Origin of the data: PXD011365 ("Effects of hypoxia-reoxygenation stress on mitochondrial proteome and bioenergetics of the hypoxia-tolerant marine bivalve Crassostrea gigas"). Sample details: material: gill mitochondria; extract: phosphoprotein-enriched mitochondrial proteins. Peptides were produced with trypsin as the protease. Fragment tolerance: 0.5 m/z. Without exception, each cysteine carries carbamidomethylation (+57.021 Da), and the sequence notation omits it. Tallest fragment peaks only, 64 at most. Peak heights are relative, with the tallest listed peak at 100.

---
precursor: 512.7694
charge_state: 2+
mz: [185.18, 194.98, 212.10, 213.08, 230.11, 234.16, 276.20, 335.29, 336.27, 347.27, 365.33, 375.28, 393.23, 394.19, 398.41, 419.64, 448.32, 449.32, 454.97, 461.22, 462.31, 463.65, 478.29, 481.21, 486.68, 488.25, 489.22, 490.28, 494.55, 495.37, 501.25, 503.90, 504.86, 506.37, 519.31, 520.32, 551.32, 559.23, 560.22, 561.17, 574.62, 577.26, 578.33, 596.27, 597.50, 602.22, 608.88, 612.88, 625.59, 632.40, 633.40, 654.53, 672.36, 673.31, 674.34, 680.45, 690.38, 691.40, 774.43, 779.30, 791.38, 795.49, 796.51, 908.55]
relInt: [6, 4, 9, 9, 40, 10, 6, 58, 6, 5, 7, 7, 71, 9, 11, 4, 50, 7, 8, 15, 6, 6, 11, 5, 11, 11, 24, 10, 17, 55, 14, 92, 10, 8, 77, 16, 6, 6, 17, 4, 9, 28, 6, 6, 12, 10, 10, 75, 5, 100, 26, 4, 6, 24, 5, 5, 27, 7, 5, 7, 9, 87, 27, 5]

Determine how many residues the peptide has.
9 amino acid residues.

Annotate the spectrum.
b2-H2O 212.10 | b2-NH3 213.08 | b2 230.11 | y2 234.16 | y3 335.29 | a3 365.33 | b3-H2O 375.28 | b3 393.23 | b3 13C 394.19 | y7++ 398.41 | y4 448.32 | y4 13C 449.32 | a4 478.29 | b4-H2O 488.25 | b4-NH3 489.22 | b4-NH3 13C 490.28 | parent-H2O++ 503.90 | b4 506.37 | y5 519.31 | y5 13C 520.32 | b5-H2O 559.23 | b5-NH3 560.22 | b5-NH3 13C 561.17 | b5 577.26 | b5 13C 578.33 | y6 632.40 | y6 13C 633.40 | b6-H2O 672.36 | b6-NH3 673.31 | b6-NH3 13C 674.34 | b6 690.38 | b6 13C 691.40 | b7-NH3 774.43 | b7 791.38 | y7 795.49 | y7 13C 796.51

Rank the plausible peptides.
  DNYLAITSK (0.99)